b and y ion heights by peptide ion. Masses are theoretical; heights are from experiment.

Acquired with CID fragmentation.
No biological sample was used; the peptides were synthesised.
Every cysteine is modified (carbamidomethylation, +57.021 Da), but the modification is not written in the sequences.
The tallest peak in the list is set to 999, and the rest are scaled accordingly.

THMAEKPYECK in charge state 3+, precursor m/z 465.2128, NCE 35
221.10 20 b4++
239.11 190 b2+
307.14 30 y2+
348.65 270 y5++
349.67 20 b6++
370.15 90 b3+
398.19 10 b7++
412.70 30 y6++
436.19 30 y3+
441.19 30 b4+
512.74 150 y8++
544.25 10 b9++
570.23 90 b5+
578.26 999 y9++
599.25 40 y4+
624.26 20 b10++
646.79 20 y10++
696.30 160 y5+
698.33 50 b6+

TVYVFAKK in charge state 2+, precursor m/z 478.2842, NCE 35
147.11 30 y1+
201.12 170 b2+
346.24 20 y3+
364.19 60 b3+
378.23 160 y6++
427.76 40 y7++
463.26 20 b4+
493.31 100 y4+
592.38 130 y5+
610.32 20 b5+
681.36 20 b6+
755.45 999 y6+
809.46 60 b7+

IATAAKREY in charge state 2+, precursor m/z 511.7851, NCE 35
185.13 70 b2+
286.18 50 b3+
311.12 20 y2+
333.68 40 y5++
356.73 20 b7++
357.21 20 b4+
369.20 60 y6++
419.72 999 y7++
421.25 130 b8++
428.25 30 b5+
455.24 380 y8++
467.22 140 y3+
556.35 10 b6+
595.32 160 y4+
666.36 300 y5+
712.45 40 b7+
737.39 240 y6+
838.44 240 y7+
909.48 40 y8+

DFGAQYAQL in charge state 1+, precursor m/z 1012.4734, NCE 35
391.16 40 b4+
494.26 50 y4+
519.22 70 b5+
622.32 80 y5+
682.28 270 b6+
693.36 30 y6+
750.38 60 y7+
753.32 679 b7+
881.38 999 b8+
897.45 40 y8+

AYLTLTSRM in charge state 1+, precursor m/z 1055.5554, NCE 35
393.19 67 y3+
449.24 133 b4+
494.24 67 y4+
562.32 100 b5+
607.32 100 y5+
663.37 100 b6+
708.37 67 y6+
821.45 100 y7+
906.50 999 b8+

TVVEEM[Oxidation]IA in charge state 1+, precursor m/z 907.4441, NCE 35
350.17 30 y3+
429.23 10 b4+
479.22 30 y4+
558.28 50 b5+
608.26 50 y5+
705.31 300 b6+
707.33 160 y6+
818.40 999 b7+